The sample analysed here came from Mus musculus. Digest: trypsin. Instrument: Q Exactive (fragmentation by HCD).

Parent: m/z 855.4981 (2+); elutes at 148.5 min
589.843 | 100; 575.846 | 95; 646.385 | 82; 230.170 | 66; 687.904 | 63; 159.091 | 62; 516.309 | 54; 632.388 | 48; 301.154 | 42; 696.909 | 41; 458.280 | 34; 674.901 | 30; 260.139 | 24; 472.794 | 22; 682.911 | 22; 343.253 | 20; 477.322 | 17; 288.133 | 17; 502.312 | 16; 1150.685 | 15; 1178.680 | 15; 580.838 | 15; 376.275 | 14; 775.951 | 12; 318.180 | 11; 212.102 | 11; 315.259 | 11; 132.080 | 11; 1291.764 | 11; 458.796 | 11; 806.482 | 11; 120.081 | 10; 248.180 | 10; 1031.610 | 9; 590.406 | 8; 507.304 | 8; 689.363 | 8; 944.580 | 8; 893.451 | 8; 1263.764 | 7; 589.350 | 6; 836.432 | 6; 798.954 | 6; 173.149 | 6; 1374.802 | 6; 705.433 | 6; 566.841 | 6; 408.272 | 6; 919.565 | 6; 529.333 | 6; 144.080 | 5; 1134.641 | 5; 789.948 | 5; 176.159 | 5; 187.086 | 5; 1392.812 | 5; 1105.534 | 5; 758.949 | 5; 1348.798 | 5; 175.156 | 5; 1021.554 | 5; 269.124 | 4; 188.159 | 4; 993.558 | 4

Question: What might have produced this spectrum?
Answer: (tmt)-LDK(tmt)ESFLTWL
Confidence in the match: firm

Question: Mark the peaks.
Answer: 120.08 = immonium F, 159.09 = immonium W, 230.17 = intact tag, 260.14 = internal TW-CO, 288.13 = internal TW, 315.26 = a1, 318.18 = y2, 343.25 = b1, 458.28 = b2, 507.30 = b5-H2O²⁺, 516.31 = b5²⁺, 580.84 = b6-H2O²⁺, 589.84 = b6²⁺, 646.39 = b7²⁺, 687.90 = b8-H2O²⁺, 689.36 = internal DK(tmt)ES, 696.91 = b8²⁺, 789.95 = b9²⁺, 944.58 = b4, 1031.61 = b5, 1150.69 = a6, 1178.68 = b6, 1263.76 = a7, 1291.76 = b7, 1374.80 = b8-H2O, 1392.81 = b8

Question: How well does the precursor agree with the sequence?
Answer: theoretical_mz=855.4976; error=+0.6 ppm.

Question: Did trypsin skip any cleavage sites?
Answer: 1, C-terminal to K3.

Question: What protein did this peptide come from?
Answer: Transcriptional coactivator YAP1 (Yap1, P46938), residues 479 to 488.